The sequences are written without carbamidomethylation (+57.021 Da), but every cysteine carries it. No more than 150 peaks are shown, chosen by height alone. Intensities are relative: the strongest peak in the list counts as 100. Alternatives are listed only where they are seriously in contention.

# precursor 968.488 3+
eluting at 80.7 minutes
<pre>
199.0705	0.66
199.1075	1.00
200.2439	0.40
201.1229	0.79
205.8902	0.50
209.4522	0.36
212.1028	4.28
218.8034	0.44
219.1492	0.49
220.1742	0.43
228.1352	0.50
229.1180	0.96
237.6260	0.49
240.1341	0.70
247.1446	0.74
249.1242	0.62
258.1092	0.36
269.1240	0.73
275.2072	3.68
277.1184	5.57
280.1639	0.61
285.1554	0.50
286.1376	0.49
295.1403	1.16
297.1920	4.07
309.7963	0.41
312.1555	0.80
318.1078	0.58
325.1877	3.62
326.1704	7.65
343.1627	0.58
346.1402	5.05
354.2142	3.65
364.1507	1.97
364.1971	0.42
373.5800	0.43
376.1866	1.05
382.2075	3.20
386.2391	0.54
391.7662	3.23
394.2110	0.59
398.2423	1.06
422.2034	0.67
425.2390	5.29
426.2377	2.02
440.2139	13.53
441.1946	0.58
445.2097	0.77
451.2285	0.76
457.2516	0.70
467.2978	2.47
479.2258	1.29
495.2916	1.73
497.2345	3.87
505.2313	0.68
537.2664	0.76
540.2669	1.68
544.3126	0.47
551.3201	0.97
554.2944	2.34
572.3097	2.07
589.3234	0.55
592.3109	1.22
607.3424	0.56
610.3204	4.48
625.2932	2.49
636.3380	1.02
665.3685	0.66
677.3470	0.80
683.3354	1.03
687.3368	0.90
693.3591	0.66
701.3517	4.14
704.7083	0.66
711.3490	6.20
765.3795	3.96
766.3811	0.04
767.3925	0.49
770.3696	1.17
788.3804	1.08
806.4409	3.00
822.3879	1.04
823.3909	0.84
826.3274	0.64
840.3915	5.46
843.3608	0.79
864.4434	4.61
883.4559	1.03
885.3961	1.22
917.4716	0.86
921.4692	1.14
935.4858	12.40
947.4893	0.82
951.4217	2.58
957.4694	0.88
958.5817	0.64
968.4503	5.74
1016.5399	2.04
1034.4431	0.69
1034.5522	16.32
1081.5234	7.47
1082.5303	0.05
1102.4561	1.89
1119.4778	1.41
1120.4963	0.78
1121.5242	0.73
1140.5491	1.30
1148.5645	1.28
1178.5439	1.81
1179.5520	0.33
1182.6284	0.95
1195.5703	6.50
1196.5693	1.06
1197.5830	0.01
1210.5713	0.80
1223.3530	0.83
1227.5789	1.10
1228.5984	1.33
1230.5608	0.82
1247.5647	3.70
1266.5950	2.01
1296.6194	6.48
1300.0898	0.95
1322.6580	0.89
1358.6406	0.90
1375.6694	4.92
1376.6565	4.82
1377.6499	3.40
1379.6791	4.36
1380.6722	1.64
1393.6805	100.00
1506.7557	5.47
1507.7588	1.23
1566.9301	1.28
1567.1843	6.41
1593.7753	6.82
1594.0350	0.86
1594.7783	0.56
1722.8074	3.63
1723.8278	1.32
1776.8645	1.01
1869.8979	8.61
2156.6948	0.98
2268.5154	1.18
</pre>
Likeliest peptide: LGPGGLDPVEVFESLPTNLQECFEKK
Conf.: 0.99
Chemical formula: C130H203N31O42S; Monoisotopic mass: 2902.4423 Da; Explained intensity: 75%; Bonds covered: 18 of 25; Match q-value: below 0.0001; Protein match: Hsp90 chaperone protein kinase-targeting subunit (G4LZY4); Order not shown by the fragments: L1-G4, P8-V9, L19-Q20, F23-E24
What each peak is: 275.2072 y2, 551.3201 y4, 711.3490 y5, 840.3915 y6, 1081.5234 y8, 1195.5703 y9, 1296.6194 y10, 1393.6805 y11, 1506.7557 y12, 1593.7753 y13, 1722.8074 y14, 1869.8979 y15, 325.1877 b4, 382.2075 b5, 495.2916 b6, 610.3204 b7, 806.4409 b9, 935.4858 b10, 1034.5522 b11, 386.2391 y3-H2O, 822.3879 y6-H2O, 951.4217 y7-NH3, 1178.5439 y9-NH3, 1375.6694 y11-H2O, 1358.6406 y24-NH3 2+, 364.1971 b5-H2O, 592.3109 b7-H2O, 917.4716 b10-H2O, 1016.5399 b11-H2O, 1379.6791 b14-H2O, 297.1920 a4, 354.2142 a5, 467.2978 a6, 199.1075 int(PT), 201.1229 int(SL), 212.1028 int(GPG), 219.1492 int(VF-CO), 228.1352 int(NL), 229.1180 int(LD), 247.1446 int(VF), 249.1242 int(FE-CO), 258.1092 int(QE), 269.1240 int(GPGG), 277.1184 int(FE), 286.1376 int(GLD), 312.1555 int(DPV), 326.1704 int(LDP), 343.1627 int(GGLD), 346.1402 int(FES-H2O), 364.1507 int(FES), 376.1866 int(EVF), 425.2390 int(LDPV), 440.2139 int(PGGLD), 441.1946 int(DPVE), 505.2313 int(EVFE), 537.2664 int(PGGLDP), 554.2944 int(PTNLQ), 572.3097 int(PVEVF), 683.3354 int(PTNLQE), 701.3517 int(PVEVFE), 823.3909 y6-H2O isotope, 1082.5303 y8 isotope, 1179.5520 y9-NH3 isotope, 1196.5693 y9 isotope, 1197.5830 y9 2nd isotope, 1380.6722 b14-H2O isotope, 1507.7588 y12 isotope, 1594.7783 y13 isotope
Likely interfering peptide: ADLPSHVLNMLDNFPPSLHPMSQLVAACAALNSESK, 4+, precursor 969.47. Ions: 677.3470 y6, 947.4893 b9, 1121.5242 y11, 1776.8645 y17

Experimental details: The sample originates from Schistosoma mansoni. Recorded for this sample: material: esophageal fragment; time: adult, 45 days after mouse infection. Proteolysis: trypsin.